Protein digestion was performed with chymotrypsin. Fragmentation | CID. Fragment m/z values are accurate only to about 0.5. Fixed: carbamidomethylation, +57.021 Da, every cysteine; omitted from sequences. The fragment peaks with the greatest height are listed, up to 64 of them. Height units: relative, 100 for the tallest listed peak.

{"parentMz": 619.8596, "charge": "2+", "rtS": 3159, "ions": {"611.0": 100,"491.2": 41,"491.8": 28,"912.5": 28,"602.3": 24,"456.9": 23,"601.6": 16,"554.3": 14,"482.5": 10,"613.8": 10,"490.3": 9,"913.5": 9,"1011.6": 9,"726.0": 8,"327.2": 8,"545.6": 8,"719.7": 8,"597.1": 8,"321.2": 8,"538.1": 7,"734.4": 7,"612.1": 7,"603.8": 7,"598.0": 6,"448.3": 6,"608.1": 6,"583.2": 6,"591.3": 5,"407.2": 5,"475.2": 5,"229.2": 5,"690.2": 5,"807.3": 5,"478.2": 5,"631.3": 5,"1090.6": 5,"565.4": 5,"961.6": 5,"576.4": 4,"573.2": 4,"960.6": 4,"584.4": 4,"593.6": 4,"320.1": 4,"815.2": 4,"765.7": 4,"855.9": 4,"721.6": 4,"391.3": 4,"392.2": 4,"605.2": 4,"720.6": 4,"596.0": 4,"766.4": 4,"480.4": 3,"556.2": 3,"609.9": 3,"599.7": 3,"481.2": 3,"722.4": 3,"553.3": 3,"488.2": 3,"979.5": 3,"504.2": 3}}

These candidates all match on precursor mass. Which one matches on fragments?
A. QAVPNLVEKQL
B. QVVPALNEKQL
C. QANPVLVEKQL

Choice B, QVVPALNEKQL. Matches among the b and y ions: 5 for A, 12 for B and 5 for C.

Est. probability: 99%
What each peak is: y5 at 631.3, y8 +PAL at 912.5, y8^2 at 456.9, y9 +V at 1011.6, b3 +QVV at 327.2, b9 at 979.5, b9^2 at 490.3, b10^2 +Q at 554.3, b4-17 at 407.2, b6-17 at 591.3, b9-18 at 961.6, b10-17 at 1090.6, parent-18^2 at 611.0, y8 iso1 at 913.5